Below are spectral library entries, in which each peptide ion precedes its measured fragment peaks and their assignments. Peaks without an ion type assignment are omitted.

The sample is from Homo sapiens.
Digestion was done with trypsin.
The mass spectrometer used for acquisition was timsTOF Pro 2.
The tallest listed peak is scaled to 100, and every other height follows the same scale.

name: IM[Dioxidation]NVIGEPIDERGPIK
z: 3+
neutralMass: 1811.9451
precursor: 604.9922
mz: [285.687, 350.218, 377.149, 391.172, 462.237, 490.229, 570.360, 699.407, 814.440, 850.438, 927.520, 1006.581, 1024.581, 1192.618, 1210.637, 1323.718, 1536.828]
intensity: [9, 9, 21, 26, 18, 33, 12, 22, 32, 16, 7, 8, 86, 6, 97, 100, 88]
annotation: ["y5++", "y6++", "int. M[Dioxidation]NV", "b3", "a4", "b4", "y5", "y6", "y7", "y15++", "y8", "y9-H2O", "y9", "y11-H2O", "y11", "y12", "y14"]
Probability: 85%